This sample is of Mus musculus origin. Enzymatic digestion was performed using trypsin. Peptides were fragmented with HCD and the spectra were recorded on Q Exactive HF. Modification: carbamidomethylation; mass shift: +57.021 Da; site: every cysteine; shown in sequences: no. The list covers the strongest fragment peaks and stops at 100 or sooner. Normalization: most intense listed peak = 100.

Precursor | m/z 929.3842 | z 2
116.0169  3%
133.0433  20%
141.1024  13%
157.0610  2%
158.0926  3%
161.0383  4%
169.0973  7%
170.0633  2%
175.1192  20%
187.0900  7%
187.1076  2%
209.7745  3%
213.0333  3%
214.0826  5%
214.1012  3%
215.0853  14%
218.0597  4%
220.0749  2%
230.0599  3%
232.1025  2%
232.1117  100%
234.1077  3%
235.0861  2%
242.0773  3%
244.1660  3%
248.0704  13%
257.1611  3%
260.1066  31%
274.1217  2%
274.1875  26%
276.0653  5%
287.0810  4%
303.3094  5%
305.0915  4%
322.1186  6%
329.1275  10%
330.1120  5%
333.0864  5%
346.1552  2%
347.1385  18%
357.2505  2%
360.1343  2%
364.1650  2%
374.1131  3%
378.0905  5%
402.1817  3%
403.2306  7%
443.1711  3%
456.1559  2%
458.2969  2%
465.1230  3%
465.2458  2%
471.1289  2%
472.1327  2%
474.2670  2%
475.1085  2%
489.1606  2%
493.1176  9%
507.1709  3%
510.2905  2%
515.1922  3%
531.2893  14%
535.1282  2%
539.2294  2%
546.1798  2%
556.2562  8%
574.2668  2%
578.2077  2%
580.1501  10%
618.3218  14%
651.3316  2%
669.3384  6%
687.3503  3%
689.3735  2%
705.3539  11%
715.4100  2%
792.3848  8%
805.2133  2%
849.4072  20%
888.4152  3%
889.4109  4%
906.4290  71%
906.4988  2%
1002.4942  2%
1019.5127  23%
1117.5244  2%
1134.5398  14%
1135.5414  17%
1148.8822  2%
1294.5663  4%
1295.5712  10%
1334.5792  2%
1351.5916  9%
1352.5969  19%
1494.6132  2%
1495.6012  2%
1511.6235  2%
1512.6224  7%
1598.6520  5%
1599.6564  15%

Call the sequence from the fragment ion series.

The 2+ precursor ion, m/z 929.3842, has neutral mass 1856.754 Da.

Starting from water plus a proton (19.018), the y series reads from the C-terminus:
y1 175.1192: +156.1014 = R
y2 274.1875: +99.0683 = V
y3 403.2306: +129.0431 = E
y4 474.2670: +71.0364 = A
y5 531.2893: +57.0223 = G
y6 618.3218: +87.0325 = S
y7 705.3539: +87.0321 = S
y8 792.3848: +87.0309 = S
y9 849.4072: +57.0224 = G
y10 906.4290: +57.0218 = G
y11 1019.5127: +113.0837 = L/I
y12 1134.5398: +115.0271 = D
y13 1294.5663: +160.0265 = C(+57.02)
y14 1351.5916: +57.0253 = G
y15 1511.6235: +160.0319 = C(+57.02)
y16 1598.6520: +87.0285 = S
MH+ - last y ion: 259.11 = perhaps C(+57.02) + V, or M + Q (order unknown)

Start at 1.007 (a proton) and follow the b series from the N-terminus:
b2 260.1066: +259.0993 = perhaps C(+57.02) + V, or M + Q (order unknown)
b3 347.1385: +87.0319 = S
b4 507.1709: +160.0324 = C(+57.02)

Sequence with mass gaps: [259.0993]SCGCDLGGSSSGAEVR. Any L could be I.

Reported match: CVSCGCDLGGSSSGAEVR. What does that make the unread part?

259.0993 Da is C[Carbamidomethyl]V, whose residues add up to 259.099.
Whole peptide: calculated 1856.745 Da, measured 1856.754.

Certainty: almost certain, 99%
Matched peaks: 133.04 -> a1 | 158.09 -> y1-NH3 | 169.10 -> int VS-H2O | 175.12 -> y1 | 187.11 -> int VS | 218.06 -> int CG | 220.07 -> int SC-CO | 230.06 -> int SC-H2O | 232.11 -> a2 | 248.07 -> int SC | 257.16 -> y2-NH3 | 260.11 -> b2 | 274.19 -> y2 | 276.07 -> int CD | 287.08 -> int SCG-H2O | 305.09 -> int SCG | 329.13 -> b3-H2O | 333.09 -> int GCD | 347.14 -> b3 | 378.09 -> int CGC | 403.23 -> y3 | 465.12 -> int SCGC | 474.27 -> y4 | 489.16 -> b4-H2O | 493.12 -> int CGCD | 507.17 -> b4 | 531.29 -> y5 | 546.18 -> b5-H2O | 618.32 -> y6 | 705.35 -> y7 | 792.38 -> y8 | 849.41 -> y9 | 888.42 -> y10-H2O | 906.43 -> y10 | 1002.49 -> y11-NH3 | 1019.51 -> y11 | 1134.54 -> y12 | 1135.54 -> y12 isotope | 1294.57 -> y13 | 1351.59 -> y14 | 1511.62 -> y15 | 1598.65 -> y16